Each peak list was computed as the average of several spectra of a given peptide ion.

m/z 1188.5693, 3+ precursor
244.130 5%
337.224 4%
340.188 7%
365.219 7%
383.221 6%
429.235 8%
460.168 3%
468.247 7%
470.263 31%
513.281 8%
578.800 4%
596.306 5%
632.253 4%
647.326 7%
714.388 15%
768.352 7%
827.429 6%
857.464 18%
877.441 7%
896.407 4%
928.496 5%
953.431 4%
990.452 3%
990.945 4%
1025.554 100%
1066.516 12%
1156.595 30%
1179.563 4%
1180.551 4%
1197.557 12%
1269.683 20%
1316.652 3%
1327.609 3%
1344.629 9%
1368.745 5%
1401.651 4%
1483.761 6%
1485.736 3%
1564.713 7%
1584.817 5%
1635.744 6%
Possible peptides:
1) PLEQGAGDQGLMFGYATNETDVLMPAPITYAHR	99%
Intensity explained: 74%
Bonds covered: 21 of 32
Protein match: S-adenosylmethionine synthase (metK, P0A817)
Species: Escherichia coli
Order not shown by the fragments: P1-E3, G5-A6, G7-D8, T17-E19, P27-I28, T29-R33
Peak annotations: y9 at 1025.55; y10 at 1156.60; y11 at 1269.68; y7 at 857.46; b12 at 1197.56; b11 at 1066.52; b13 at 1344.63; y7++ at 429.24; y9++ at 513.28; b8 at 768.35; b4 at 468.25; b3 at 340.19; b15 at 1564.71; y5 at 647.33; y13 at 1483.76; b16 at 1635.74; y8 at 928.50; y14 at 1584.82; y12 at 1368.75; b6 at 596.31; b14 at 1401.65; b9 at 896.41; y10++ at 578.80; b10 at 953.43; b13-NH3 at 1327.61; int(NETD) at 460.17

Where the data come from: In terms of species, the sample is from Escherichia coli. Fragmentation by HCD.